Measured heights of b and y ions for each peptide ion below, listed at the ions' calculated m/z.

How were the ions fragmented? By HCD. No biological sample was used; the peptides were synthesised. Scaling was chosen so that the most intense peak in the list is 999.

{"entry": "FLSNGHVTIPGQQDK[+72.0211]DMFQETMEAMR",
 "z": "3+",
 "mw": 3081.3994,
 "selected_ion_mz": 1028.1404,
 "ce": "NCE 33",
 "mass_to_charge": [175.119, 261.160, 306.159, 348.192, 377.197, 378.195, 498.218, 506.239, 571.752, 637.272, 637.280, 738.327, 867.370, 980.416, 995.428, 1057.453, 1142.497, 1273.537, 1388.564, 1494.734, 1588.680, 1703.707, 1831.766],
 "h": [408, 173, 212, 35, 596, 69, 21, 345, 22, 350, 350, 689, 803, 43, 923, 254, 999, 522, 709, 22, 223, 223, 35],
 "annotation": ["y1", "b2", "y2", "b3", "y3", "b7 2+", "y8 2+", "y4", "y9 2+", "y10 2+", "y5", "y6", "y7", "y15 2+", "y8", "y17 2+", "y9", "y10", "y11", "b14", "y12", "y13", "y14"]}

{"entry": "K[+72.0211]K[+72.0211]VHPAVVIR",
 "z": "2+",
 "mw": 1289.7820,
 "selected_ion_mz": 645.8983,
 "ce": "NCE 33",
 "mass_to_charge": [175.119, 288.203, 387.271, 396.248, 401.239, 500.308, 545.840, 557.377, 637.367, 654.430, 791.489, 890.557, 904.525, 1003.594, 1090.673],
 "h": [241, 46, 51, 79, 390, 264, 100, 63, 149, 999, 500, 413, 55, 59, 74],
 "annotation": ["y1", "y2", "y3", "y7 2+", "b2", "b3", "y9 2+", "y5", "b4", "y6", "y7", "y8", "b7", "b8", "y9"]}

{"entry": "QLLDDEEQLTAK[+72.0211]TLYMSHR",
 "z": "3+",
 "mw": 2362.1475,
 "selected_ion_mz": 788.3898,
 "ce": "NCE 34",
 "mass_to_charge": [175.119, 242.150, 312.178, 355.234, 399.210, 530.250, 640.327, 693.314, 806.398, 843.373, 907.445, 971.432, 1107.562, 1178.599, 1185.563, 1256.600, 1279.646, 1392.730, 1520.789],
 "h": [601, 962, 91, 114, 329, 430, 138, 678, 469, 64, 999, 72, 575, 637, 96, 136, 736, 193, 74],
 "annotation": ["y1", "b2", "y2", "b3", "y3", "y4", "y10 2+", "y5", "y6", "b7", "y7", "b8", "y8", "y9", "b10", "b11", "y10", "y11", "y12"]}

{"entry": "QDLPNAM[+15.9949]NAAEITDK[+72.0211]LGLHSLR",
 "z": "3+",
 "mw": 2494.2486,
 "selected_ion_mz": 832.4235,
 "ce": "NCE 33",
 "mass_to_charge": [175.119, 244.093, 256.651, 288.203, 313.193, 341.703, 357.177, 375.235, 398.245, 454.230, 498.303, 512.294, 555.817, 606.341, 625.378, 639.310, 662.883, 682.399, 727.404, 762.923, 786.345, 795.484, 798.441, 855.463, 928.980, 964.499, 995.600, 1021.520, 1070.047, 1104.534, 1110.627, 1171.505, 1211.674, 1324.758, 1453.801, 1500.663, 1524.838, 1595.875, 1709.918],
 "h": [209, 880, 71, 97, 32, 85, 574, 334, 43, 11, 94, 443, 55, 125, 133, 24, 88, 999, 65, 127, 22, 508, 62, 79, 72, 67, 441, 71, 308, 14, 421, 21, 764, 366, 317, 28, 324, 105, 94],
 "annotation": ["y1", "b2", "y4 2+", "y2", "y5 2+", "y6 2+", "b3", "y3", "y7 2+", "b4", "y8 2+", "y4", "y9 2+", "y10 2+", "y5", "b6", "y11 2+", "y6", "y12 2+", "y13 2+", "b7", "y7", "y14 2+", "y15 2+", "y16 2+", "y17 2+", "y8", "y18 2+", "y19 2+", "b20 2+", "y9", "b11", "y10", "y11", "y12", "b14", "y13", "y14", "y15"]}

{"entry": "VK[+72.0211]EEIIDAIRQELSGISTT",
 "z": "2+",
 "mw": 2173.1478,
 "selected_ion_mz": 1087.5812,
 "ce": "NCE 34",
 "mass_to_charge": [120.066, 221.113, 300.192, 308.145, 429.234, 558.277, 671.361, 748.901, 784.445, 970.509, 1083.593, 1091.569, 1204.653, 1239.694, 1275.690, 1367.753, 1390.717, 1496.796, 1503.801, 1609.880, 1616.885, 1696.912, 1745.928, 1753.933, 1874.971],
 "h": [46, 95, 999, 62, 378, 498, 259, 80, 114, 151, 122, 305, 109, 114, 320, 99, 378, 241, 442, 242, 127, 80, 87, 134, 122],
 "annotation": ["y1", "y2", "b2", "y3", "b3", "b4", "b5", "b12 2+", "b6", "b8", "b9", "y10", "y11", "b10", "y12", "b11", "y13", "b12", "y14", "b13", "y15", "b14", "y16", "b15", "y17"]}

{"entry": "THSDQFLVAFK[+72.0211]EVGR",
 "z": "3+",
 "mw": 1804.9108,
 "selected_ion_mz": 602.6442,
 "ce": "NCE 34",
 "mass_to_charge": [175.119, 232.140, 239.114, 326.146, 330.687, 331.209, 358.654, 404.222, 415.196, 439.740, 441.173, 460.251, 464.730, 569.231, 660.367, 716.300, 807.436, 829.384, 878.473, 928.452, 977.541, 999.489, 1090.625, 1146.558],
 "h": [248, 199, 116, 21, 76, 218, 70, 251, 97, 22, 61, 436, 29, 389, 559, 938, 753, 496, 999, 153, 539, 99, 36, 39],
 "annotation": ["y1", "y2", "b2", "b3", "y5 2+", "y3", "b6 2+", "y6 2+", "b7 2+", "y7 2+", "b4", "y4", "b8 2+", "b5", "y5", "b6", "y6", "b7", "y7", "b8", "y8", "b9", "y9", "b10"]}

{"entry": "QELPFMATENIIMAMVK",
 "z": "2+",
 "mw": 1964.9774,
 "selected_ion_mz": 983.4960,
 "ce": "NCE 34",
 "mass_to_charge": [147.113, 246.181, 258.108, 371.193, 377.222, 448.259, 468.245, 579.299, 615.314, 692.383, 805.467, 919.510, 1048.553, 1149.601, 1220.638, 1351.678, 1498.747, 1595.799],
 "h": [215, 171, 999, 580, 157, 246, 78, 255, 35, 197, 54, 111, 89, 206, 222, 133, 56, 173],
 "annotation": ["y1", "y2", "b2", "b3", "y3", "y4", "b4", "y5", "b5", "y6", "y7", "y8", "y9", "y10", "y11", "y12", "y13", "y14"]}